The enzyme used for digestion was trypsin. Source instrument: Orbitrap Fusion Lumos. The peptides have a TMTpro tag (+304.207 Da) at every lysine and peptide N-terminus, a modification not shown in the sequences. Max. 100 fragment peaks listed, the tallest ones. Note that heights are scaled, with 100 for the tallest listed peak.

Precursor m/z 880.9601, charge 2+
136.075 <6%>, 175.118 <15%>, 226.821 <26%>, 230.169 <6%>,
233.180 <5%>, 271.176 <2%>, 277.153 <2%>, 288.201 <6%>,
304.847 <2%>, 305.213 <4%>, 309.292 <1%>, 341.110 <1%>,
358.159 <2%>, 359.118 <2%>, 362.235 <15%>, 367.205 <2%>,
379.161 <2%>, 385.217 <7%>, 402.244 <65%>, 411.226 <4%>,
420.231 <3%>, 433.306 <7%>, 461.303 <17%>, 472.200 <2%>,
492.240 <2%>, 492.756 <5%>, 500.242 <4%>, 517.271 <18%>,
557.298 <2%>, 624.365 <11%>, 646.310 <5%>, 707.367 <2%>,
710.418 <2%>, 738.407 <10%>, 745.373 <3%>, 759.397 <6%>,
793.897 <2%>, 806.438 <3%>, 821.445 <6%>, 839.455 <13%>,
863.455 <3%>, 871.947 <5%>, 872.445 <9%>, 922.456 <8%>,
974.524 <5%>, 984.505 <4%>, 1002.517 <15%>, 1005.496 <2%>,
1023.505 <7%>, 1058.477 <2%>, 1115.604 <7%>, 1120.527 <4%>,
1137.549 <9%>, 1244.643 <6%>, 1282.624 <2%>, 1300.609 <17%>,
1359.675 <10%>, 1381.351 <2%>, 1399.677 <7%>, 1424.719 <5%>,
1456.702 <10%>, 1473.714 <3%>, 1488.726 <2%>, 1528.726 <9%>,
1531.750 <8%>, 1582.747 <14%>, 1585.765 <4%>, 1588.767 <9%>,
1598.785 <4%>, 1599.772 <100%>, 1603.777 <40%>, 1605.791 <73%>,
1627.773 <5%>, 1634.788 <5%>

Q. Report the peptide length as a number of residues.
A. A total of 12 residues.

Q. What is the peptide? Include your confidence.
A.
* GVYNTYIEDNLR 99%

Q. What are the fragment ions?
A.
y1 175.118
y2 288.201
y3 402.244
y4 517.271
y5 646.310
y6 759.397
y7 922.456
y8 1023.505
y9 1137.549
y10 1300.609
y11 1399.677
b1 362.235
b2 461.303
b3 624.365
b4 738.407
b5 839.455
b6 1002.517
b7 1115.604
b8 1244.643
b9 1359.675
b10 1473.714
y2-17 271.176
y3-17 385.217
y4-17 500.242
y8-18 1005.496
y9-17 1120.527
b5-18 821.445
b6-18 984.505
a2 433.306
a4 710.418
a6 974.524
prec-18^2 871.947
prec-17^2 872.445
YI internal 277.153
EDN-18 internal 341.110
IED internal 358.159
EDN internal 359.118
YNT internal 379.161
IEDN internal 472.200
NTYI internal 492.240
imm(Y) 136.075
intact tag 305.213

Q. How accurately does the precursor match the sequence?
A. The calculated m/z comes out at 880.9606, for an error of -0.5 ppm.

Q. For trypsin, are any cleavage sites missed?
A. No missed sites.

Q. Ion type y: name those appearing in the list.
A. y1, y2, y3, y4, y5, y6, y7, y8, y9, y10 and y11.